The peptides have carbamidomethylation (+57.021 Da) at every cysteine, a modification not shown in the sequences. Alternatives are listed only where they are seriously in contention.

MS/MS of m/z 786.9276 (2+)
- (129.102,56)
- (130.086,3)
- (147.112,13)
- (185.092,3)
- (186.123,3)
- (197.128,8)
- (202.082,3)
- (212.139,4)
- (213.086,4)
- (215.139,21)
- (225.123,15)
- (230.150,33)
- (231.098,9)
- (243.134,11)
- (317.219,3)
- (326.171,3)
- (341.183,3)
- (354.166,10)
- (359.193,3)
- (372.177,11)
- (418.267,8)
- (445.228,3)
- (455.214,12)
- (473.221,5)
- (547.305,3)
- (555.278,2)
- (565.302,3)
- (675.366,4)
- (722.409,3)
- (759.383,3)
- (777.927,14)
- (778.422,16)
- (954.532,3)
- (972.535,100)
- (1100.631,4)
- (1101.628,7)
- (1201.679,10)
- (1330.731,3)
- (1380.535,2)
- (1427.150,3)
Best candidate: ELETKPSIQETGIK
Assignment confidence: 99%
Modified residues: none
Chemical formula: C68H117N17O25
Error: -0.0 ppm
Neutral mass: 1571.841 Da
Order not fixed by the main ion series: P6-I8, G12-I13
Fragment ions: 129.102 [y1-H2O], 130.086 [y1-NH3], 147.112 [y1], 185.092 [int. PS], 212.139 [int. TK-H2O], 213.086 [int. ET-H2O], 215.139 [a2], 225.123 [b2-H2O], 230.150 [int. TK], 231.098 [int. ET], 243.134 [b2], 317.219 [y3], 341.183 [int. ETK-H2O], 354.166 [b3-H2O], 359.193 [int. ETK], 372.177 [b3], 418.267 [y4], 445.228 [a4], 455.214 [b4-H2O], 473.221 [b4], 547.305 [y5], 555.278 [int. PSIQE], 675.366 [y6], 722.409 [y13^2+], 777.927 [precursor-H2O^2+], 778.422 [precursor-NH3^2+], 954.532 [y9-H2O], 972.535 [y9], 1100.631 [y10], 1201.679 [y11], 1330.731 [y12]

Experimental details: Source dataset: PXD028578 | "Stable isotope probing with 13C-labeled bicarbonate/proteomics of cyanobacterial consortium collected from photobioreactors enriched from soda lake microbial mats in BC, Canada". Conditions of this sample: organism: cyanobacterial consortium (Candidatus Phormidium alkaliphilum with heterotrophic bacteria); material: cell pellet; treatment: 13C-bicarbonate (2% 13C); setting: stirred photobioreactor, 16:8 h light:dark. Cleavage enzyme: trypsin. Run on Q Exactive, fragmented with HCD.